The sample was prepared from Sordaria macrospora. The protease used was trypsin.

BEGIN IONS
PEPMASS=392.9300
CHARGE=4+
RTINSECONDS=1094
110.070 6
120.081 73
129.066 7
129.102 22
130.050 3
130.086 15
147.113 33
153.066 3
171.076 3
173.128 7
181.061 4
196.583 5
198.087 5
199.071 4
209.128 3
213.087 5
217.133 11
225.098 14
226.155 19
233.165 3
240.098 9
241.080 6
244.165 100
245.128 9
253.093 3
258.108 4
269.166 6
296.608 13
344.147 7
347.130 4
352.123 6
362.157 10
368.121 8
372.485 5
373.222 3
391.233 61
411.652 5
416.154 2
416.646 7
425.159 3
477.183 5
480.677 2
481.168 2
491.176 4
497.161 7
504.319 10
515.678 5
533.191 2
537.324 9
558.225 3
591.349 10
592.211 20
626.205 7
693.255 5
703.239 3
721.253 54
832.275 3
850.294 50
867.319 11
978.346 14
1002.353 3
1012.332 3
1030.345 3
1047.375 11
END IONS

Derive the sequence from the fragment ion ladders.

Converting the precursor at m/z 392.9300 (4+) to neutral mass gives 1567.691 Da.

Stepping through the y ions from the C-terminus, beginning from water plus a proton (19.018):
y1 147.113: +128.095 = K
y2 244.165: +97.052 = P
y3 391.233: +147.068 = F
y4 504.319: +113.086 = L/I
y5 591.349: +87.030 = S
Interval from the last y ion to the full peptide (MH+): 977.35 = an unread stretch

b series, reading in from the N-terminus, initial value a proton (1.007):
b2 225.098: +224.091 = a gap that may be H + S (this step gives no order)
b3 362.157: +137.059 = H
b4 477.183: +115.026 = D
b5 592.211: +115.028 = D
b6 721.253: +129.042 = E
b7 850.294: +129.041 = E
b8 978.346: +128.052 = Q

What the steps support is <gap 224.091>HDDEEQSLFPK; they leave the rest open. Each L may be isoleucine.

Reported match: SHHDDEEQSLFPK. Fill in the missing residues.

224.091: SH, 224.091 by calculation
Peptide mass: 1567.690 Da (calculated).

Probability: 99%
Peaks accounted for: 147.113 (y1); 244.165 (y2); 391.233 (y3); 504.319 (y4); 591.349 (y5); 225.098 (b2); 362.157 (b3); 477.183 (b4); 592.211 (b5); 296.608 (b5 2+); 721.253 (b6); 850.294 (b7); 978.346 (b8); 533.191 (b9 2+); 129.102 (y1-H2O); 130.086 (y1-NH3); 226.155 (y2-H2O); 373.222 (y3-H2O); 344.147 (b3-H2O); 703.239 (b6-H2O); 352.123 (b6-H2O 2+); 416.646 (b7-H2O 2+); 480.677 (b8-H2O 2+); 481.168 (b8-NH3 2+); 1047.375 (b9-H2O); 693.255 (a6); 217.133 (int(FP-CO)); 240.098 (int(EQ-H2O)); 245.128 (int(FP)); 253.093 (int(HD)); 258.108 (int(EQ)); 368.121 (int(HDD)); 497.161 (int(HDDE)); 110.070 (H immonium); 120.081 (F immonium)